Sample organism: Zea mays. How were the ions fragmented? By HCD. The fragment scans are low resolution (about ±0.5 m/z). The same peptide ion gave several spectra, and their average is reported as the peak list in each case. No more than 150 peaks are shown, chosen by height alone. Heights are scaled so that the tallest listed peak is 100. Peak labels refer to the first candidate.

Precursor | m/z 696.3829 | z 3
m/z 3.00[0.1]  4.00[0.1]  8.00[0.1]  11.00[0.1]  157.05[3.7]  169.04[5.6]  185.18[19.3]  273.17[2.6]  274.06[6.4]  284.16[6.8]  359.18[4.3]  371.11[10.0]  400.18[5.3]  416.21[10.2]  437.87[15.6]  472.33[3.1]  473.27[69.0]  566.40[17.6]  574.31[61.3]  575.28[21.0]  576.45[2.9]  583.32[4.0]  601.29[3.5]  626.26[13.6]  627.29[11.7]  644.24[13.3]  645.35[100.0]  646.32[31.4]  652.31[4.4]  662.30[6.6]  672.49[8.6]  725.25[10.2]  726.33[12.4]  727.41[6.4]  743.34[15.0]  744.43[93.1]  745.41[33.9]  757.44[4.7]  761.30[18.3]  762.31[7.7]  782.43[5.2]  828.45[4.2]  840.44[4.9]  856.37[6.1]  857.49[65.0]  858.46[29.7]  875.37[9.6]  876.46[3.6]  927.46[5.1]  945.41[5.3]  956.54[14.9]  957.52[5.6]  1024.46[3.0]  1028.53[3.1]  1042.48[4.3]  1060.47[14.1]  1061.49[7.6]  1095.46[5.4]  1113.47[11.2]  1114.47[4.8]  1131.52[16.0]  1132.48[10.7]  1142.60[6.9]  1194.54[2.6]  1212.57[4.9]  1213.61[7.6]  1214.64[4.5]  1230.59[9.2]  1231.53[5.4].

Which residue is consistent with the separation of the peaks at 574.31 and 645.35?
The observed gap, 71.04, agrees with the residue mass of alanine (A), 71.04.

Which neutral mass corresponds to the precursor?
Subtract 1.00728 from the m/z and multiply the result by 3: 2086.127 Da.

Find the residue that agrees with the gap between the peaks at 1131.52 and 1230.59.
The match is valine (V): gap 99.07, residue mass 99.07.

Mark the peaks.
y7 645.35 | y8 744.43 | y5 473.27 | y9 857.49 | y6 574.31 | y8 M+1 745.41 | y7 M+1 646.32 | y9 M+1 858.46 | y6 M+1 575.28 | b8 761.30 | b12++ 566.40 | b12 1131.52 | b9++ 437.87 | b8-H2O 743.34 | y10 956.54 | b11 1060.47 | b7-H2O 644.24 | y8-H2O 726.33 | b12-H2O 1113.47 | b12 M+1 1132.48 | y4 416.21 | b13 1230.59 | b14++ 672.49 | b8 M+1 762.31 | b11 M+1 1061.49 | y13 1213.61 | y12 1142.60 | b7 662.30 | b9-H2O 856.37 | b2-H2O 169.04 | y10 M+1 957.52 | b13 M+1 1231.53 | b10 945.41 | b10-H2O 927.46 | b13-H2O 1212.57 | y9-NH3 840.44 | b12-H2O M+1 1114.47 | b16++ 757.44 | y13 M+1 1214.64 | b11-H2O 1042.48 | y1-H2O 157.05

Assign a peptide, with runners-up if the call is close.
VSADSTTVLADAVIVATGAVAR
Probability correct: 0.99
Alternatives: nothing close

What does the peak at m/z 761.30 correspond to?
m/z 761.30 is identified as b8, representing the first 8 residues (VSADSTTV), charge 1+.